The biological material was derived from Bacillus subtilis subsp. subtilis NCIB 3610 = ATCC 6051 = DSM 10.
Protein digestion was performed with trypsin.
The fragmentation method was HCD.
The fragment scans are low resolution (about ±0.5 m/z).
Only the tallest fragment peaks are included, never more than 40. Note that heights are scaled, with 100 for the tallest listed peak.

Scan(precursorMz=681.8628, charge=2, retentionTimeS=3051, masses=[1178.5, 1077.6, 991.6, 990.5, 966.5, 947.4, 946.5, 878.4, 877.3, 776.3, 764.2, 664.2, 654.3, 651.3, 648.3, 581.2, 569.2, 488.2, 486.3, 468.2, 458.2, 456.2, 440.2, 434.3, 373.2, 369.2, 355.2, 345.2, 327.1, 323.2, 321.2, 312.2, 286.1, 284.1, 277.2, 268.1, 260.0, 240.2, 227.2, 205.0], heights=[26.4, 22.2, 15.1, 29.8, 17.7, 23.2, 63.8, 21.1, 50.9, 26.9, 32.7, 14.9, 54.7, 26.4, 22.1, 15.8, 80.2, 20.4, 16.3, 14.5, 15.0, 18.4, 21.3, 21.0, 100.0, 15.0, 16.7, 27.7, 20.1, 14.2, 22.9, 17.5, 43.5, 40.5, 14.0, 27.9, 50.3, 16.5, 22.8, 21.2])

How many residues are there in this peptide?
The peptide is 12 residues long.

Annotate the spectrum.
373.2: y3 +PEK | 488.2: y4 +D | 651.3: y5 +Y | 764.2: y6 +L | 877.3: y7 +L | 260.0: b3 +SDG | 486.3: b5 +LL | 468.2: b5-H2O | 345.2: a4 | 458.2: a5 | 355.2: y3-H2O or b4-H2O | 990.5: y8 or b9 | 878.4: y7 isotope

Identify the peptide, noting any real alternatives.
SDGLLLLYDPEK
Confidence in the match: near certain, 99%
Alternative assignments: none in contention

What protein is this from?
UPF0398 protein YpsA (ypsA, P50838), residues 130 to 141.